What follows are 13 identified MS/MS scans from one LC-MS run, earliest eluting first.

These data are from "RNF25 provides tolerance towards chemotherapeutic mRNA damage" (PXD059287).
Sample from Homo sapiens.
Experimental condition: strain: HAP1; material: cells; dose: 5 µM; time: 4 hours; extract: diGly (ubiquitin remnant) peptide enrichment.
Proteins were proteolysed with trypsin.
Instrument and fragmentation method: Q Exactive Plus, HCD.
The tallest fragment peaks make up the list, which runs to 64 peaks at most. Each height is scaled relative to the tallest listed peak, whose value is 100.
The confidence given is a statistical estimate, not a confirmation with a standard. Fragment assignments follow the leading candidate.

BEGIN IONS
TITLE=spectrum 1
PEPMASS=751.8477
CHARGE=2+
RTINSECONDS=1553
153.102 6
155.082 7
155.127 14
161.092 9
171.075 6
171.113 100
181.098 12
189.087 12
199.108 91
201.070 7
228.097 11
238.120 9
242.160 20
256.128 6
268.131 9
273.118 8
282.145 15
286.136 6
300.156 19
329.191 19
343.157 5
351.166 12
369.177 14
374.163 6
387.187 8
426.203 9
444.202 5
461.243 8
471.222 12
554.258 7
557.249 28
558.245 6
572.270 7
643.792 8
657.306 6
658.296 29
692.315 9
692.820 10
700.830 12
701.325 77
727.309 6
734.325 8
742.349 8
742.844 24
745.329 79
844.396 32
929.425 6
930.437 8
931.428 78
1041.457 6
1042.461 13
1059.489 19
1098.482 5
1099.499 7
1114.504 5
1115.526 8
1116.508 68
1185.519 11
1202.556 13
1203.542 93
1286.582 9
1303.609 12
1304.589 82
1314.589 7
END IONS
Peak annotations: {"y_1": 155.13, "internal TS-CO": 161.09, "internal TS-H2O": 171.08, "a_2": 171.11, "b_2-H2O": 181.10, "internal TS": 189.09, "b_2": 199.11, "y_2": 242.16, "internal SGQ": 273.12, "b_3-H2O": 282.15, "b_3": 300.16, "y_3": 329.19, "b_4-H2O": 369.18, "b_4": 387.19, "b_5-H2O": 426.20, "internal PTSGQ": 471.22, "b_6-H2O": 554.26, "y_4": 557.25, "b_6": 572.27, "y_12-H2O^2": 643.79, "y_5": 658.30, "y_13-H2O^2": 692.32, "y_13-H2O^2+i": 692.82, "y_13^2": 701.33, "p-H2O^2": 742.84, "y_6": 745.33, "y_7": 844.40, "b_10-NH3": 929.43, "y_8": 931.43, "y_9-NH3": 1042.46, "y_9": 1059.49, "y_10": 1116.51, "y_11": 1203.54, "y_12-H2O": 1286.58, "y_12": 1304.59}
Match: TPTSGQSVSTC[+125.0477]SSK[+8.0142]
How sure: 90%

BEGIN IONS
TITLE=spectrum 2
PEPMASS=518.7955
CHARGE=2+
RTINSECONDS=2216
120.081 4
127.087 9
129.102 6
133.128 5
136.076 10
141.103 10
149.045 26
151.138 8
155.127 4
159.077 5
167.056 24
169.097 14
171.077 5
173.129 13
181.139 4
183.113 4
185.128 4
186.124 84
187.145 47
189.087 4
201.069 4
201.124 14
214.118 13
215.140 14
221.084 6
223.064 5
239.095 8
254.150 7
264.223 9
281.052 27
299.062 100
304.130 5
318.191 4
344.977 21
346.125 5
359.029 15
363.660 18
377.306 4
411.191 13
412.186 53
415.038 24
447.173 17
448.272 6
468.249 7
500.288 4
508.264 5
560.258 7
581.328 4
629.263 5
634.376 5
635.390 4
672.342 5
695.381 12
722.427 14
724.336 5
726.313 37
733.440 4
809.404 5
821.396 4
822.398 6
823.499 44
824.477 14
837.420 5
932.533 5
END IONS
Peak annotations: {"y_1-H2O": 133.13, "y_1": 151.14, "a_2": 186.12, "b_2": 214.12, "y_2": 264.22, "y_3": 377.31, "y_5": 635.39, "y_6": 722.43}
Match: NVTSEEILK(+4.03)
How sure: 85%
Alternatives: another sequence or form - 15%
Calculated monoisotopic mass: 1035.5750 Da

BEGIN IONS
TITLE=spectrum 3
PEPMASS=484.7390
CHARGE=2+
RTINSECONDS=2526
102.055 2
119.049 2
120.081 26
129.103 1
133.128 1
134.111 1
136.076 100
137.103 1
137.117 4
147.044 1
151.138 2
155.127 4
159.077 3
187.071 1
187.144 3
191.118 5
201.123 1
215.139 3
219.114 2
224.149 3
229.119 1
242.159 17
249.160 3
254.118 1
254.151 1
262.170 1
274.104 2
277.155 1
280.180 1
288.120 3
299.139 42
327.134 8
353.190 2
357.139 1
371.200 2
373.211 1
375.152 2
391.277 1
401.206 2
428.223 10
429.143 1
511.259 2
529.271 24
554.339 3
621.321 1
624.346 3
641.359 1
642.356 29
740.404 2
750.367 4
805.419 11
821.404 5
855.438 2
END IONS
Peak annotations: {"imm. E": 102.06, "imm. F": 120.08, "y_1-H2O": 133.13, "y_1-NH3": 134.11, "y_1": 151.14, "a_2": 191.12, "b_2": 219.11, "y_2-H2O": 262.17, "y_2": 280.18, "y_4": 621.32, "y_5": 750.37, "y_6": 821.40}
Match: FAEC[+125.0477]LEK[+4.0251]
How sure: 90%

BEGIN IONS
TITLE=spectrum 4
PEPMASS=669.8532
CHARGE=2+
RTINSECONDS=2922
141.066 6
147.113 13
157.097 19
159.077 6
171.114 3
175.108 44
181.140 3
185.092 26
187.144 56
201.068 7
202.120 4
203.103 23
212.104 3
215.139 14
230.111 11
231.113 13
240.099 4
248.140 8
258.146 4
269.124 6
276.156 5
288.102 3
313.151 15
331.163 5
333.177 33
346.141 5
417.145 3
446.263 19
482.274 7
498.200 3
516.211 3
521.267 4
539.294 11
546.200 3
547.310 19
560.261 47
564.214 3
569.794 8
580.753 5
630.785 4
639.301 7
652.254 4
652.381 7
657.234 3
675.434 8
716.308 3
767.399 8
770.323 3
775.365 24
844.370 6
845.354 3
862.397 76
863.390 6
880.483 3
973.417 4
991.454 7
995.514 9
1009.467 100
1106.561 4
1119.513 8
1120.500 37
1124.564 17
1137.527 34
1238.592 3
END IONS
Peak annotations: {"a_2": 187.14, "b_2": 215.14, "y_4": 482.27, "y_5": 539.29, "y_6": 652.38, "y_7": 767.40, "y_8": 880.48, "y_9": 995.51, "y_10-H2O": 1106.56, "y_10": 1124.56}
Match: TLEDIDLGPTEK(+8.01)
How sure: 85%
Alternatives: another sequence or form - 15%
Calculated monoisotopic mass: 1337.6806 Da

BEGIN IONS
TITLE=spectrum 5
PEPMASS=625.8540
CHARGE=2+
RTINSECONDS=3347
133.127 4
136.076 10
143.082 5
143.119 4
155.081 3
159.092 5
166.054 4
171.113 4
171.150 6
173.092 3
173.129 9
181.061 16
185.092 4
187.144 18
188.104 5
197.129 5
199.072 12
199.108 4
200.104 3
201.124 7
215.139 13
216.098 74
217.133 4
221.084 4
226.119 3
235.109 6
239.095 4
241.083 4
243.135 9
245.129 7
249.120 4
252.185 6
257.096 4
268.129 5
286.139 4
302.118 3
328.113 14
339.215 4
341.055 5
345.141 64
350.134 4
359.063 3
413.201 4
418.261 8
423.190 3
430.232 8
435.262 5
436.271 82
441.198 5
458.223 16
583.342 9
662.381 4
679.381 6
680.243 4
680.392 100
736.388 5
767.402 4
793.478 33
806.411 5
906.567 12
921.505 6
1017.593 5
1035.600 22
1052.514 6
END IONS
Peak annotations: {"y_1-H2O": 133.13, "internal PS": 185.09, "a_2": 188.10, "b_2-NH3": 199.07, "internal EI-CO": 215.14, "b_2": 216.10, "internal PF-CO": 217.13, "internal EI": 243.14, "internal PF": 245.13, "y_2": 252.19, "internal PST-H2O": 268.13, "internal PST": 286.14, "b_3-NH3": 328.11, "y_3": 339.22, "b_3": 345.14, "y_4-H2O": 418.26, "a_4": 430.23, "y_4": 436.27, "b_4-NH3": 441.20, "b_4": 458.22, "y_5": 583.34, "y_6-H2O": 662.38, "y_6": 680.39, "y_7": 793.48, "y_8": 906.57, "y_9-H2O": 1017.59, "y_9": 1035.60}
Match: SQEIIPFPSTK(+4.03)
How sure: 99%
Calculated monoisotopic mass: 1249.6856 Da

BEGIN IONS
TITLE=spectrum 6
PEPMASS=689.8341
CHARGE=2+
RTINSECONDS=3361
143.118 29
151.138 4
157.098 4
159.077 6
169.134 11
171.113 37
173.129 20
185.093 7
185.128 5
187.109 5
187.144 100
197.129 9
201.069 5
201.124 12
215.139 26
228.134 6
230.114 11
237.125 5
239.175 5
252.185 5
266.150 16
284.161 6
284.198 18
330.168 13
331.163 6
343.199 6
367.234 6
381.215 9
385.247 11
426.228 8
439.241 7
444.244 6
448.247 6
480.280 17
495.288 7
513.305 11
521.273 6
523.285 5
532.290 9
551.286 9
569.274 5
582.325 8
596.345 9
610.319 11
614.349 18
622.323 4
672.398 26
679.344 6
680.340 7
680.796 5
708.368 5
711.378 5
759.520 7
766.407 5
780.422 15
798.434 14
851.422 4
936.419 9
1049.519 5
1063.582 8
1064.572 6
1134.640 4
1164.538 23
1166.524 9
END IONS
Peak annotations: {"y_1": 151.14, "a_2": 187.14, "b_2-H2O": 197.13, "b_2": 215.14, "y_2": 252.19, "b_3": 330.17, "y_4": 480.28, "y_6": 708.37, "y_7": 936.42, "y_8": 1049.52, "y_9": 1164.54}
Match: TIDLC[+125.0477]NNPMTK[+4.0251]
How sure: 85%
Alternatives: another sequence or form - 15%

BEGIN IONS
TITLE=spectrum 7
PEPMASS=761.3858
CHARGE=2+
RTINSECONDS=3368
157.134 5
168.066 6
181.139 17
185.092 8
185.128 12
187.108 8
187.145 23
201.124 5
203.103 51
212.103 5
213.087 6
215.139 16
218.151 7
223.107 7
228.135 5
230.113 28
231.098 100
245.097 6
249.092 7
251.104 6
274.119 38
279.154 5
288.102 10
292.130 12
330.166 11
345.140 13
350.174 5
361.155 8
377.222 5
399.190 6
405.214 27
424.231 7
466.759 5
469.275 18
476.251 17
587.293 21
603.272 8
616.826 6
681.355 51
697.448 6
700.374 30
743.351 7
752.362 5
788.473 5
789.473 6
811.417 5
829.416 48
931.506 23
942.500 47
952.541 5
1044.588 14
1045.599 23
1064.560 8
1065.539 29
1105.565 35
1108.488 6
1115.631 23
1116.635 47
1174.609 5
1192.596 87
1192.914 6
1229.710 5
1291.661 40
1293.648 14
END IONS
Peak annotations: {"y_1": 181.14, "internal VS": 187.11, "a_2": 203.10, "b_2-H2O": 213.09, "internal SY-CO": 223.11, "b_2": 231.10, "internal SY": 251.10, "b_3": 330.17, "internal VSY": 350.17, "b_4-H2O": 399.19, "y_4": 587.29, "y_5": 700.37, "y_6": 829.42, "y_7": 942.50, "y_8": 1105.57, "y_9": 1192.60, "y_10": 1291.66}
Match: TEVSYLEIYNER(+6.02)
How sure: 99%
Calculated monoisotopic mass: 1520.7454 Da

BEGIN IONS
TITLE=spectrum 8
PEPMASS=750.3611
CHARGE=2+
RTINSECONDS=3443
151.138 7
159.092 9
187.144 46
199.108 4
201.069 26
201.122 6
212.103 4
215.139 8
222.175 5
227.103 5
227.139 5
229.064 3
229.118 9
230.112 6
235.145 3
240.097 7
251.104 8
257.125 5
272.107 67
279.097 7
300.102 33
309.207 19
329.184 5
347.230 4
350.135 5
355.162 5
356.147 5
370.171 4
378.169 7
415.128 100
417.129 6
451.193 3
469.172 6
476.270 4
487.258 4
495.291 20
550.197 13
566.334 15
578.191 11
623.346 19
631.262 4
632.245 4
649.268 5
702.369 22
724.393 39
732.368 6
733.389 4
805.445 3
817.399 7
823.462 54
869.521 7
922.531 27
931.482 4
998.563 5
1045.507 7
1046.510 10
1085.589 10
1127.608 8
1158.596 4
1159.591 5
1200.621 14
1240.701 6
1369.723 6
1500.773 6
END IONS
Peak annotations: {"y_1": 151.14, "imm. W": 159.09, "a_1": 201.07, "internal VT": 201.12, "internal TGA-H2O": 212.10, "y_2": 222.18, "internal TGA": 230.11, "internal DY-CO": 251.10, "a_2": 272.11, "internal DY": 279.10, "b_2": 300.10, "y_3": 309.21, "internal VTGA": 329.18, "internal ADY": 350.14, "internal DYV": 378.17, "b_3": 415.13, "y_4": 495.29, "a_4": 550.20, "b_4": 578.19, "y_6": 623.35, "y_7": 724.39, "y_8-H2O": 805.45, "y_8": 823.46, "y_9": 922.53, "y_10": 1085.59, "y_11": 1200.62}
Match: C[+125.0477]ADYVVTGAWSAK[+4.0251]
How sure: 90%

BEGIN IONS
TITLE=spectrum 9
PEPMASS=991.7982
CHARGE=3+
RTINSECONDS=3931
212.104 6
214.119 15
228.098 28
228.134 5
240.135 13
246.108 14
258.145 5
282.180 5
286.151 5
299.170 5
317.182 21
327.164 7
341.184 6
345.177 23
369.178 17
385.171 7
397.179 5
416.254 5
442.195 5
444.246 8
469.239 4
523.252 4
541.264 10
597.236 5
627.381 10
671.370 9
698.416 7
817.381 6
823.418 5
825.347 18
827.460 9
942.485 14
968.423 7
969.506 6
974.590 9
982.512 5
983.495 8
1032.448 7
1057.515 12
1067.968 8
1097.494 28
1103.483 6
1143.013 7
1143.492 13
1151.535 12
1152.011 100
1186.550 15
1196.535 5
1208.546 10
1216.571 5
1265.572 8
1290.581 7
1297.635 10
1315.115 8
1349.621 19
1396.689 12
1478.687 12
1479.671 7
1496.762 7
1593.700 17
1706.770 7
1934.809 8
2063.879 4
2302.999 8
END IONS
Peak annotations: {"internal VN": 214.12, "b_3-H2O": 228.10, "internal NI": 228.13, "internal PAA": 240.14, "b_3": 246.11, "internal TGV": 258.15, "internal IPA": 282.18, "a_4": 317.18, "b_4-H2O": 327.16, "b_4": 345.18, "internal PAAE": 369.18, "a_5": 416.25, "b_5": 444.25, "b_6-NH3": 541.26, "internal PAAEC[+125.0477]": 597.24, "y_5": 627.38, "b_7": 671.37, "y_6": 698.42, "y_7": 827.46, "y_8": 942.49, "y_16^2": 1032.45, "y_9": 1057.52, "y_17^2": 1067.97, "y_18^2": 1103.48, "y_19-H2O^2": 1143.01, "y_19-NH3^2": 1143.49, "y_19^2": 1152.01, "y_10": 1186.55, "y_20^2": 1208.55, "y_21^2": 1265.57, "y_22^2": 1315.12, "y_11": 1349.62, "y_12": 1478.69, "y_13": 1593.70, "y_14": 1706.77, "y_15": 1934.81, "y_16": 2063.88, "y_19": 2303.00}
Match: STGVVNIPAAEC[+125.0477]LDEYEDDEAGQK[+4.0251]ER[+6.0201]
How sure: 90%

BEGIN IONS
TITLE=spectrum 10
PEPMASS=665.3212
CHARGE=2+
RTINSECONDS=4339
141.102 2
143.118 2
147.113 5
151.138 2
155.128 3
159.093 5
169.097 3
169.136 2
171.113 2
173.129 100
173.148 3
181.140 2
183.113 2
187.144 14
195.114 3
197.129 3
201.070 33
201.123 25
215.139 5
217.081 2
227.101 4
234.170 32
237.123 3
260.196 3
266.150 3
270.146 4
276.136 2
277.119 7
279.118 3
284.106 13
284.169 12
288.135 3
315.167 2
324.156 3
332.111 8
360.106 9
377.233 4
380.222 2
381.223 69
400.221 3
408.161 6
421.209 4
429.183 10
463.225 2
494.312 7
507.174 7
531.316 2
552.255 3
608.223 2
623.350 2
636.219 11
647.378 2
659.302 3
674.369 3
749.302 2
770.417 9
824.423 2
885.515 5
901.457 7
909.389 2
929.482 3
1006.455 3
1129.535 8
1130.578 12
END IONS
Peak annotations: {"a_2": 173.13, "b_2-H2O": 183.11, "b_2": 201.12, "internal PK[+8.0142]": 234.17, "internal FE": 277.12, "internal MF": 279.12, "y_2": 284.17, "internal C[+125.0477]M-CO": 332.11, "internal C[+125.0477]M": 360.11, "y_3": 381.22, "internal MFE": 408.16, "b_3": 429.18, "y_4": 494.31, "internal C[+125.0477]MF": 507.17, "y_5": 623.35, "internal C[+125.0477]MFE": 636.22, "y_6": 770.42, "y_7": 901.46}
Match: SLC[+125.0477]MFEIPK[+8.0142]E
How sure: 90%

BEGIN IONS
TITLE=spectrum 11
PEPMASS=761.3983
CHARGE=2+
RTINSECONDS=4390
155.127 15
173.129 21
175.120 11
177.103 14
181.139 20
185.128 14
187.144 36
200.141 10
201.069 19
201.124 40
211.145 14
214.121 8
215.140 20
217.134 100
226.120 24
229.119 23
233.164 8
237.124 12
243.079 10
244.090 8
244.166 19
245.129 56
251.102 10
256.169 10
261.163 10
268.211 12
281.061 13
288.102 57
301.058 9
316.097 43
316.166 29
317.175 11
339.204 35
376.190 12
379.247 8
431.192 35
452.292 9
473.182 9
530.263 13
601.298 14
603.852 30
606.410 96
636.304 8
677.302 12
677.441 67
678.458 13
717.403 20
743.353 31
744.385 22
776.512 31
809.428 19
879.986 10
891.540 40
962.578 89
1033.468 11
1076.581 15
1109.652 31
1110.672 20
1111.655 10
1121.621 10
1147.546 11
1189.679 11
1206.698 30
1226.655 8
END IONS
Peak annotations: {"y_1": 155.13, "y_2": 268.21, "a_2": 288.10, "b_2": 316.10, "internal PFA": 316.17, "internal PLQ": 339.20, "y_3-NH3": 379.25, "internal PFAD": 431.19, "internal C[+125.0477]PF": 473.18, "internal PFADV": 530.26, "internal PFADVA": 601.30, "y_11^2": 603.85, "y_5": 606.41, "y_6": 677.44, "y_7": 776.51, "y_8": 891.54, "y_9": 962.58, "y_10": 1109.65, "y_11-NH3": 1189.68, "y_11": 1206.70}
Match: SC[+125.0477]PFADVAPLQLK[+8.0142]
How sure: 90%

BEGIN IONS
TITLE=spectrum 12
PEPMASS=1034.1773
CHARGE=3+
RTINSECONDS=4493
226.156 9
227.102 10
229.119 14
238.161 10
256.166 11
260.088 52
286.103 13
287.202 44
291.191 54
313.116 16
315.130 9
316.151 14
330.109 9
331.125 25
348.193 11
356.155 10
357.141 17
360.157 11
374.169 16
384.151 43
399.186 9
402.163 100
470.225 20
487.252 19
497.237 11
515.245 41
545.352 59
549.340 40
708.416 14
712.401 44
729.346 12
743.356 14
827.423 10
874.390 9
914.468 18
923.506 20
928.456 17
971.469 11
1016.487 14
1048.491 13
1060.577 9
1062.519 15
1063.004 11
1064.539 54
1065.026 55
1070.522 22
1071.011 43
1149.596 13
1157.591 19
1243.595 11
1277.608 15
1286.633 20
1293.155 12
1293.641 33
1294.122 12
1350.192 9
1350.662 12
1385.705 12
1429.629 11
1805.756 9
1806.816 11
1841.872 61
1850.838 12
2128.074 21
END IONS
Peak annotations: {"internal VE": 229.12, "y_2": 238.16, "internal AAI": 256.17, "b_3": 260.09, "internal PGK[+4.0251]": 287.20, "b_4-H2O": 313.12, "internal GDAA": 315.13, "internal VES": 316.15, "b_4": 331.13, "internal VEM": 360.16, "a_5": 374.17, "b_5-H2O": 384.15, "b_5": 402.16, "a_6": 487.25, "b_6-H2O": 497.24, "b_6": 515.25, "y_5": 545.35, "y_6": 708.42, "b_8": 743.36, "b_9": 874.39, "y_8": 923.51, "y_18^2": 1064.54, "b_11": 1070.52, "y_10": 1157.59, "y_11": 1286.63, "y_22^2": 1293.64, "y_23^2": 1350.19, "y_12": 1385.71, "y_15": 1841.87, "y_18": 2128.07}
Match: SGDAAIVEMVPGK[+4.0251]PMC[+125.0477]VESFSQYPPLGR[+6.0201]
How sure: 90%

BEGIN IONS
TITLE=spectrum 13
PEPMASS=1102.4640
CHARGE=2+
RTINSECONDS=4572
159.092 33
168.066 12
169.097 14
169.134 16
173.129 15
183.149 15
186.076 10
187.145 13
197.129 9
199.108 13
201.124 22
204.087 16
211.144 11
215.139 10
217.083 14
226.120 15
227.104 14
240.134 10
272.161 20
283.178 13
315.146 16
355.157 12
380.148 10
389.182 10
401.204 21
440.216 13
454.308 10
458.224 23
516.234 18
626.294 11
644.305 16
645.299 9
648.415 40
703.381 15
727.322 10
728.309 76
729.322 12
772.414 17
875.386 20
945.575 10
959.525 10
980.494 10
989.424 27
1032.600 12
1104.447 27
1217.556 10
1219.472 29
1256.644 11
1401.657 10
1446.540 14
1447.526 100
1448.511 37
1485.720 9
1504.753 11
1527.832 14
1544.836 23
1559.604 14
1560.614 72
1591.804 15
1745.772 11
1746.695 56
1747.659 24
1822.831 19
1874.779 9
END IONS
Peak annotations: {"imm. W": 159.09, "b_2": 217.08, "y_2": 272.16, "internal GAW": 315.15, "y_3": 401.20, "b_5-H2O": 440.22, "b_5": 458.22, "y_4": 516.23, "b_6-H2O": 626.29, "b_6": 644.31, "y_6": 728.31, "y_7": 875.39, "y_8": 989.42, "y_9": 1104.45, "y_10": 1219.47, "y_11": 1447.53, "y_12": 1560.61, "y_13": 1746.70, "y_15": 1874.78}
Match: TDLGAWLC[+125.0477]DDNFPDDESR[+10.0083]
How sure: 90%